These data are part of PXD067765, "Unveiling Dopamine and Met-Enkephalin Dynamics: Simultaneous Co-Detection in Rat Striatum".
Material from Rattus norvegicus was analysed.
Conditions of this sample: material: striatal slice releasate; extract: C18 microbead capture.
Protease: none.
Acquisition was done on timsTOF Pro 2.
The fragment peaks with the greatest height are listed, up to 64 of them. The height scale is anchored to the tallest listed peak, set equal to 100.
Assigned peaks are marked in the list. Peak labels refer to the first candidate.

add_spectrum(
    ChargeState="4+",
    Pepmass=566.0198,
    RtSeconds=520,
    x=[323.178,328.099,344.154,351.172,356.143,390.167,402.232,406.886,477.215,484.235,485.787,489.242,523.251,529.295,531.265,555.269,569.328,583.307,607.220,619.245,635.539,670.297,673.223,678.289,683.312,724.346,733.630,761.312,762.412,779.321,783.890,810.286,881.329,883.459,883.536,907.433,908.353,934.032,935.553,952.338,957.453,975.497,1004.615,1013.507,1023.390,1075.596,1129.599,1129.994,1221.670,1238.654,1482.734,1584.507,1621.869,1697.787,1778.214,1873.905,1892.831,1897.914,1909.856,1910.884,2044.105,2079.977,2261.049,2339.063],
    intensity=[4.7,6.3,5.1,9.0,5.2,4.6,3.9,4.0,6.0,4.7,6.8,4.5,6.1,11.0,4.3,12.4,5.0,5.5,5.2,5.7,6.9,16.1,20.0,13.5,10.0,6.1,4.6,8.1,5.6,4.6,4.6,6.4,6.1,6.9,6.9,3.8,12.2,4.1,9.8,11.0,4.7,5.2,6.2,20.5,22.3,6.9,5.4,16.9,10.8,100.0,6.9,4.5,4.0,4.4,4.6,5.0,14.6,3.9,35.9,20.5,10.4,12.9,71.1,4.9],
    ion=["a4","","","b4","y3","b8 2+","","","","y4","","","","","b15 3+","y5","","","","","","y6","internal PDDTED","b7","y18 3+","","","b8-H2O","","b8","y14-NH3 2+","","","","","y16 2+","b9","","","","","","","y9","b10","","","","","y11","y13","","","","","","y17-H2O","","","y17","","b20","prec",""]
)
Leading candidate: AAAHPDDTEDPKSKKDAKSSY (very high)
Modified residues: none
Molecular formula: C95H149N27O37
Theoretical neutral mass: 2260.0608 Da
Error: -4.7 ppm
Intensity explained: 59%
Bonds covered: 13 of 20
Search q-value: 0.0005